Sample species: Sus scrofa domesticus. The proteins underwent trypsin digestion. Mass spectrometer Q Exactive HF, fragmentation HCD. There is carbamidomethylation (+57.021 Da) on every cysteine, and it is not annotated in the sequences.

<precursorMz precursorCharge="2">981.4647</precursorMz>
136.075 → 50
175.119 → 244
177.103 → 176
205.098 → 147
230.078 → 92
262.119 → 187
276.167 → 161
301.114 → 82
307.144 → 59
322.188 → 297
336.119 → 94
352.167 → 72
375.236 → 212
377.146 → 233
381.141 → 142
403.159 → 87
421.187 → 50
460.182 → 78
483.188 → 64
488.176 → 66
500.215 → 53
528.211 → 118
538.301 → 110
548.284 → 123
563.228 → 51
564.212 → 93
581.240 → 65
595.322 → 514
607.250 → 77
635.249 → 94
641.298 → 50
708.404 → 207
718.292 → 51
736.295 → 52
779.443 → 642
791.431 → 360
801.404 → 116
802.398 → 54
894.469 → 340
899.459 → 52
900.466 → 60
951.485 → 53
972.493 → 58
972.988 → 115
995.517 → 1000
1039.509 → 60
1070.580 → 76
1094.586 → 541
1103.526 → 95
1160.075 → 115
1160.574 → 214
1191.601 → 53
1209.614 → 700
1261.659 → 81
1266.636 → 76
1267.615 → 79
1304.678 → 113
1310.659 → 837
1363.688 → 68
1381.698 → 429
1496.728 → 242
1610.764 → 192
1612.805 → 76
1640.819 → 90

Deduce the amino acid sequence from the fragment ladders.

The precursor at m/z 981.4647, charge 2+, has a neutral mass of 1960.915 Da.

y ladder (C-terminus first), start = water + proton (19.018):
y1 175.119: +156.101 = R
y2 276.167: +101.048 = T
y3 375.236: +99.069 = V
y4 538.301: +163.065 = Y
y5 595.322: +57.021 = G
y6 708.404: +113.082 = L/I
y7 779.443: +71.039 = A
y8 894.469: +115.026 = D
y9 995.517: +101.048 = T
y10 1094.586: +99.069 = V
y11 1209.614: +115.028 = D
y12 1310.659: +101.045 = T
y13 1381.698: +71.039 = A
y14 1496.728: +115.030 = D
y15 1610.764: +114.036 = N
Mass difference, last y ion to MH+: 351.16 = a gap that this step does not resolve

b series, read from the N-terminus, beginning at a proton (1.007):
b2 205.098: +204.091 = tentatively F + G, order unknown
b3 352.167: +147.069 = F
b5 581.240: +229.073 = tentatively D + N, order unknown

These singly charged ions give only part of the sequence: [204.091 Da]FNDATDVTDALGYVTR. Each L may be isoleucine.

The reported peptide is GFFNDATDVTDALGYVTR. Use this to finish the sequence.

204.091 Da is GF, whose residues add up to 204.090.
Total: 1960.917 Da calculated, 1960.915 Da from the precursor.

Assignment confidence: 99%
Fragment annotation:
175.119,y1 +R
276.167,y2 +T
375.236,y3 +V
538.301,y4 +Y
595.322,y5 +G
708.404,y6 +L
779.443,y7 +A
894.469,y8 +D
995.517,y9 +T
1094.586,y10 +V
1209.614,y11 +D
1310.659,y12 +T
1381.698,y13 +A
1496.728,y14 +D
1610.764,y15 +N
205.098,b2 +GF
352.167,b3 +F
581.240,b5 +ND
1191.601,y11-H2O
1363.688,y13-H2O
563.228,b5-H2O
564.212,b5-NH3
635.249,b6-NH3
736.295,b7-NH3
177.103,a2
230.078,ND internal
262.119,FN internal
301.114,NDA internal
377.146,FND internal
136.075,imm. Y